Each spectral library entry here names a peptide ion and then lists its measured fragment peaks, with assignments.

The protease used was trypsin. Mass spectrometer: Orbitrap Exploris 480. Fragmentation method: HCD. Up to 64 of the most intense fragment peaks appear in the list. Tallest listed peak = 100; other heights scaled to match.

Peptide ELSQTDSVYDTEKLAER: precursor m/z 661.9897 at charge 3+
  101.071 [17] imm Q
  102.055 [24] a1
  105.066 [16]
  110.072 [15]
  120.081 [19]
  129.103 [39]
  136.076 [20] imm Y
  175.119 [20] y1
  191.118 [15]
  195.149 [24]
  197.129 [29]
  198.088 [8] internal SQ-H2O
  215.139 [95] a2
  216.098 [33] internal SQ
  219.113 [10]
  223.144 [18]
  225.124 [18] b2-H2O
  243.134 [21] b2
  312.155 [11] b3-H2O
  375.200 [11] y3
  423.738 [8] y7++
  453.750 [14]
  488.285 [12] y4
  500.236 [30]
  546.265 [8]
  546.600 [9]
  562.784 [32] y9++
  569.602 [10]
  571.303 [40]
  575.273 [12]
  575.607 [21]
  612.318 [17] y10++
  616.387 [11]
  644.304 [18]
  645.277 [8]
  655.835 [40] y11++
  659.706 [17]
  659.836 [13]
  704.857 [8]
  705.122 [11]
  705.367 [8]
  713.345 [55] y12++
  735.036 [9]
  736.400 [9]
  737.403 [10]
  738.392 [7]
  754.866 [13] y13-H2O++
  763.872 [100] y13++
  777.356 [10]
  778.368 [19]
  810.382 [8]
  816.415 [8]
  819.390 [36] y14-NH3++
  827.902 [16] y14++
  844.893 [8]
  846.471 [16] y7
  862.411 [14] y15-H2O++
  871.419 [82] y15++
  880.942 [12]
  961.499 [26] y8
  966.467 [19]
  999.464 [15]
  1025.440 [10]
  1124.560 [46] y9
Posterior probability: 99%